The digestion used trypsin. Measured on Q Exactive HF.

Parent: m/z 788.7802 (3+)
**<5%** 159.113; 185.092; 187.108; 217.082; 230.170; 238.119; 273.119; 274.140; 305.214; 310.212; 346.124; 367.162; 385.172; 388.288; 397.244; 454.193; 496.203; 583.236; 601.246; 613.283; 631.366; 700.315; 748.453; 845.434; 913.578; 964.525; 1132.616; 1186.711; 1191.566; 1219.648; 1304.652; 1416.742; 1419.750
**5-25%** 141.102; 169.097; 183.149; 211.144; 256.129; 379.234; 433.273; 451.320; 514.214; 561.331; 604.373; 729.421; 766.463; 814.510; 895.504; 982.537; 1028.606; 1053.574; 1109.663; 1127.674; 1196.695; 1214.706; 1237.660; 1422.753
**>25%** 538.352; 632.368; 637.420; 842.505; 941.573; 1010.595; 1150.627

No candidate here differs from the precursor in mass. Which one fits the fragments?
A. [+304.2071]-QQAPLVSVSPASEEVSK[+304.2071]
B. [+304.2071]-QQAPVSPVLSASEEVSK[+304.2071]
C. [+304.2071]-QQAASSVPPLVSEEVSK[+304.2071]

The answer is A, [+304.2071]-QQAPLVSVSPASEEVSK[+304.2071].

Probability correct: 0.99
Explained peaks:
141.102: internal AP-CO
159.113: internal VS-CO
169.097: internal AP
183.149: internal PL-CO
185.092: internal SP
187.108: internal VS
211.144: internal PL
217.082: internal SE
238.119: internal SPA-H2O
256.129: internal SPA
274.140: internal SVS
305.214: intact tag
310.212: y3-H2O++
346.124: internal SEE
385.172: internal PASE
397.244: internal PLVS
433.273: b1
451.320: y1
514.214: internal PASEE
538.352: y2
561.331: b2
604.373: a3
613.283: internal PASEEV
632.368: b3
637.420: y3
729.421: b4
748.453: y4-H2O
766.463: y4
814.510: a5
842.505: b5
895.504: y5
913.578: a6
941.573: b6
964.525: y6-H2O
982.537: y6
1010.595: b7-H2O
1028.606: b7
1053.574: y7
1109.663: b8-H2O
1127.674: b8
1132.616: y8-H2O
1150.627: y8
1186.711: a9
1196.695: b9-H2O
1214.706: b9
1219.648: y9-H2O
1237.660: y9